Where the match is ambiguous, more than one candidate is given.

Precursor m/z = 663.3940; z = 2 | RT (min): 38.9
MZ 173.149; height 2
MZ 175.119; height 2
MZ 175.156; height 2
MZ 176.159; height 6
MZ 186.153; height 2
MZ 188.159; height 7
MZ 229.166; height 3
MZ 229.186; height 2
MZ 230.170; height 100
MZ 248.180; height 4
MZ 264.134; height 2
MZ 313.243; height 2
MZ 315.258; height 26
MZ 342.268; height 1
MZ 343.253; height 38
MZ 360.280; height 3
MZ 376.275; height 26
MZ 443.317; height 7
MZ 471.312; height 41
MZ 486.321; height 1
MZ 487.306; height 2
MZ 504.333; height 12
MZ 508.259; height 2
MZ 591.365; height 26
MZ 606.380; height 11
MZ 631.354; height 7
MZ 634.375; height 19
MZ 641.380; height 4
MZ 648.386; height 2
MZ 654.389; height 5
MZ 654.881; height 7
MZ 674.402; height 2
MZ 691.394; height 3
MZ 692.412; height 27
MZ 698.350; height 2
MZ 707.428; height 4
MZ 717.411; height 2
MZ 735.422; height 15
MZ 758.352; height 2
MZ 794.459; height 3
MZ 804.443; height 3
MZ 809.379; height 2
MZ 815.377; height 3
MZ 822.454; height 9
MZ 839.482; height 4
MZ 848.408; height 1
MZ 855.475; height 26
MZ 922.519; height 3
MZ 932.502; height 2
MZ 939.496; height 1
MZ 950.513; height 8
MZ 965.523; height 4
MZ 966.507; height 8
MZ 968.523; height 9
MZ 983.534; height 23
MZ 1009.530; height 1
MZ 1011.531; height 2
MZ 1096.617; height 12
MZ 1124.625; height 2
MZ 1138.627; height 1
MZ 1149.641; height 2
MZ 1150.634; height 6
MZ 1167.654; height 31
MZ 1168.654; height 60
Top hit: (tmt)-LQYTSQK(tmt) (firm)
Calculated monoisotopic mass: 1324.7756 Da
Matched intensity: 70%
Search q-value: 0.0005
From protein: GH11385p (Irc, Q9VEP8)
Protein's organism: Drosophila melanogaster
Measured neutral mass: 1324.773 Da
Order not shown by the fragments: none
Ions assigned:
376.275	y1
504.333	y2
591.365	y3
692.412	y4
855.475	y5
983.534	y6
343.253	b1
471.312	b2
634.375	b3
735.422	b4
822.454	b5
950.513	b6
486.321	y2-H2O
487.306	y2-NH3
674.402	y4-H2O
965.523	y6-H2O
966.507	y6-NH3
717.411	b4-H2O
804.443	b5-H2O
932.502	b6-H2O
315.258	a1
443.317	a2
606.380	a3
707.428	a4
794.459	a5
922.519	a6
654.389	precursor-H2O²⁺
654.881	precursor-NH3²⁺
230.170	tag ion

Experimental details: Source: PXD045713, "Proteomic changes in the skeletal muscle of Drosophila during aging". Sample organism: Drosophila melanogaster. Conditions of this sample: run type: fraction series; strain: w1118; material: thorax (skeletal muscle), male; mixed conditions: age 1 week and 8 weeks; fraction: 2. The enzyme used for digestion was trypsin. How were the spectra acquired? On Orbitrap Fusion, using HCD.